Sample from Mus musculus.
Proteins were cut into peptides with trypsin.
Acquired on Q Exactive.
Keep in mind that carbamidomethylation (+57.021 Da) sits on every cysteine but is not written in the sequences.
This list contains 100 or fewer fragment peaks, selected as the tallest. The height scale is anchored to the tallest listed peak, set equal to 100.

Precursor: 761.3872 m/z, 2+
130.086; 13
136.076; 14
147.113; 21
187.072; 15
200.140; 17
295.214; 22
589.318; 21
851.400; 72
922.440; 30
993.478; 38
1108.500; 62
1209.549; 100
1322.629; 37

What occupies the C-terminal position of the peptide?
Lysine (K).

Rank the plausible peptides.
KAITDAAMMAEELK, probability 95%

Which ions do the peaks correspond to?
147.113 (y(1) +K), 589.318 (y(5)), 851.400 (y(7) +MM), 922.440 (y(8) +A), 993.478 (y(9) +A), 1108.500 (y(10) +D), 1209.549 (y(11) +T), 1322.629 (y(12) +I), 200.140 (b(2) +KA), 130.086 (y(1)-NH3), 295.214 (b(3)-H2O), 187.072 (internal-DA)